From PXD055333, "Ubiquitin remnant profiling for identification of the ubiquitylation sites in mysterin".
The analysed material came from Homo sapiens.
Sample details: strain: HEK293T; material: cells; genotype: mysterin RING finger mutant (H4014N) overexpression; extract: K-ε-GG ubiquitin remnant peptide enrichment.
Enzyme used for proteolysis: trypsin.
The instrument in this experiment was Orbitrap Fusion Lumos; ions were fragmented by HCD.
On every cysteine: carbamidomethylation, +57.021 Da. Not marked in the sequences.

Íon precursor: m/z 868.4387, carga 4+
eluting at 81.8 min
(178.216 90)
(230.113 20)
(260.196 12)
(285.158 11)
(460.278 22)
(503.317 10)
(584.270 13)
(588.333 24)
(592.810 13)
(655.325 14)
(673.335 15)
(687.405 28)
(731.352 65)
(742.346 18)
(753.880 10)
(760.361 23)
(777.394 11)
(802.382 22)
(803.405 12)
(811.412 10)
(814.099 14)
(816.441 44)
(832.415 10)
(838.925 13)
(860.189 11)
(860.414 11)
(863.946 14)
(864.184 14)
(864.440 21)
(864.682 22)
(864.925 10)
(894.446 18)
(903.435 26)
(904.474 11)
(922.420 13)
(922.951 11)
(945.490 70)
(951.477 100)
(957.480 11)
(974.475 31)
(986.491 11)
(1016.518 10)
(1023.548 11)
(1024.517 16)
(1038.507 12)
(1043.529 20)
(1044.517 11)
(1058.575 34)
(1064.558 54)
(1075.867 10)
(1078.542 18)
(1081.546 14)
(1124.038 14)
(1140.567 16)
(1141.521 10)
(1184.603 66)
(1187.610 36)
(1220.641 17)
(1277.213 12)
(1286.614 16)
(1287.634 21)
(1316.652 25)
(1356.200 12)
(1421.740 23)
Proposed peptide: QTIGNSCGTIGLIHAVANNQDK(gg)LGFEDGSVLK
Probability: 0.90
Next best: none
Mods: a diglycine remnant of ubiquitin on K22; Error: -0.1 ppm; Share of listed intensity explained: 34%; Backbone bonds with an ion: 14 of 31; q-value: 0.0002; Precursor neutral mass: 3469.726 Da; Order not shown by the fragments: Q1-T2, C7-I13, H14-A15, V16-N18, N19-Q20, D21-K22, F25-D27, G28-V30, L31-K32
Peak identities: y2 260.196 | y5 503.317 | y8 894.446 | y9 951.477 | y10 1064.558 | y12 1421.740 | y14++ 832.415 | y17++ 974.475 | y19++ 1078.542 | y26+++ 957.480 | y27+++ 986.491 | y28+++ 1024.517 | y29+++ 1043.529 | b2 230.113 | b18++ 904.474 | b6-NH3 584.270 | b15-NH3++ 753.880 | b16-NH3++ 803.405 | b17-NH3++ 838.925 | b20-H2O++ 1016.518 | precursor-H2O++++ 863.946 | precursor-NH3++++ 864.184 | precursor-NH3++++ 13C 864.440